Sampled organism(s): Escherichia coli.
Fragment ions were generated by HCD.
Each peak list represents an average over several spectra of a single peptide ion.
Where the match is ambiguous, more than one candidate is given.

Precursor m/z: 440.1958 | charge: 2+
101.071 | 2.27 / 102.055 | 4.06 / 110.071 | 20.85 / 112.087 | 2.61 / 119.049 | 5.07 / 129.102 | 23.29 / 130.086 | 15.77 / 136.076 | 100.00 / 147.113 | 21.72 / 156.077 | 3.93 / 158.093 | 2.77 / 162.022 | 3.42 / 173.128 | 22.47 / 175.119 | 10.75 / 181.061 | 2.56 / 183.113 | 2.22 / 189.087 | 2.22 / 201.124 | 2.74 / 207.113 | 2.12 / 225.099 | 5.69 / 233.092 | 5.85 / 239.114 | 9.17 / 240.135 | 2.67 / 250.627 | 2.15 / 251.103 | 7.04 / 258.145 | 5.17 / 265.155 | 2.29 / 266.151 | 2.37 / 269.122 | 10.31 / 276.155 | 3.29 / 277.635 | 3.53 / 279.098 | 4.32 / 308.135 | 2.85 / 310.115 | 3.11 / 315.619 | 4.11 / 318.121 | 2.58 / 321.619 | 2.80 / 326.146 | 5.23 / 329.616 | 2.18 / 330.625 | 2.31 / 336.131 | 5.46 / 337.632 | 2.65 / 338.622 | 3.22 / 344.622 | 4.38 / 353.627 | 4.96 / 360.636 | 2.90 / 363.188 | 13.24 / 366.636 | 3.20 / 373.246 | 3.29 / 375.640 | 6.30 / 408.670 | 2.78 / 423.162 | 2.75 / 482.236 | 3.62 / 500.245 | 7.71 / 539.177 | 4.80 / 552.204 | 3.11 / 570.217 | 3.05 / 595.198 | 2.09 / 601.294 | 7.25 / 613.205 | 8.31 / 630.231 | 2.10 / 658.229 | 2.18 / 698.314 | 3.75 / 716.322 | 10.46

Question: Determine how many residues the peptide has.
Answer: It contains 7 residues.

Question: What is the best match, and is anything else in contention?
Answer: YDTHSEK
P(correct): 0.99

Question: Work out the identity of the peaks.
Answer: 102.055 immonium E; 110.071 immonium H; 129.102 y1-H2O+; 130.086 y1-NH3+; 136.076 immonium Y; 147.113 y1+; 225.099 internal-HS; 239.114 internal-TH; 250.627 y4++; 251.103 a2+; 258.145 y2-H2O+; 276.155 y2+; 279.098 b2+; 308.135 internal-THS-H2O; 326.146 internal-THS; 363.188 y3+; 482.236 y4-H2O+; 500.245 y4+; 601.294 y5+; 698.314 y6-H2O+; 716.322 y6+

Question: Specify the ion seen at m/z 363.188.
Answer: The signal at m/z 363.188 corresponds to y3+, namely the last 3 residues (SEK), charge 1+.

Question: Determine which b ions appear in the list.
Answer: b2.

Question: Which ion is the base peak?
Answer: Assignment for m/z 136.076: immonium Y, i.e. the immonium ion of tyrosine.